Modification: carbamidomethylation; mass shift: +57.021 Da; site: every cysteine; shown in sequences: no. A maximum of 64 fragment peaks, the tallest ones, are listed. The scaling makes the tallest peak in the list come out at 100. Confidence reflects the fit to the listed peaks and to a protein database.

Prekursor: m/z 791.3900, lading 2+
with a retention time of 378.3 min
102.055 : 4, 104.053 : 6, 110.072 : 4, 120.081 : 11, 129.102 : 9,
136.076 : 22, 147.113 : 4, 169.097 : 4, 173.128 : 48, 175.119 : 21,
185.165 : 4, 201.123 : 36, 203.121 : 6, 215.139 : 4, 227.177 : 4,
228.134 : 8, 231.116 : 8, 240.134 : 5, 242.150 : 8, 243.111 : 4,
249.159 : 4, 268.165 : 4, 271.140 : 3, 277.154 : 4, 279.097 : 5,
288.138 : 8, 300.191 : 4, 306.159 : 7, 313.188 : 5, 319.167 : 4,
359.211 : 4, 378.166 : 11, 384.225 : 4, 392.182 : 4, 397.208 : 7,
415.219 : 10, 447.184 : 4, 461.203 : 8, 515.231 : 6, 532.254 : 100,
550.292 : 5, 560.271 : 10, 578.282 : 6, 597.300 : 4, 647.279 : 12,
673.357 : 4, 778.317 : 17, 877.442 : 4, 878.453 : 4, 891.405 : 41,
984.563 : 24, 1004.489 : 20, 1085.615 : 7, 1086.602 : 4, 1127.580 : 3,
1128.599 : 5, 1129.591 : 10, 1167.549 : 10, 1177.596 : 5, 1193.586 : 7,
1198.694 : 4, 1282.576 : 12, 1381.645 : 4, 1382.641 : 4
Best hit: SIVDYILMDPMER
Estimated confidence: 99%
Molecular formula: C69H112N16O22S2 | Source protein: Dynein axonemal heavy chain 3 (DNAH3, Q8TD57) | Location: 294-306 | Measured neutral mass: 1580.765 Da | Stretches of unproven order: S1-I2, P10-E12
Identified fragments: 102.06 Imm-E, 104.05 Imm-M, 136.08 Imm-Y, 173.13 a2, 175.12 y1, 201.12 b2, 227.18 internal IL, 249.16 internal YI-CO, 277.15 internal YI, 279.10 internal DY, 300.19 b3, 378.17 internal VDY, 392.18 internal DYI, 397.21 b4-H2O, 415.22 b4, 515.23 y4-NH3, 532.25 y4, 560.27 b5-H2O, 578.28 b5, 647.28 y5, 673.36 b6-H2O, 778.32 y6, 891.41 y7, 1004.49 y8, 1167.55 y9, 1282.58 y10, 1381.65 y11, 1382.64 y11 isotope

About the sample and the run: The material is from Homo sapiens. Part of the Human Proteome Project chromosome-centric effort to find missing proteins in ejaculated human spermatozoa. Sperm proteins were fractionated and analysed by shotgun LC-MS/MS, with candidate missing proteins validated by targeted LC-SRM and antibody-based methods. The sample: material: ejaculated spermatozoa. Proteins were proteolysed with trypsin. Precursors were fragmented using HCD.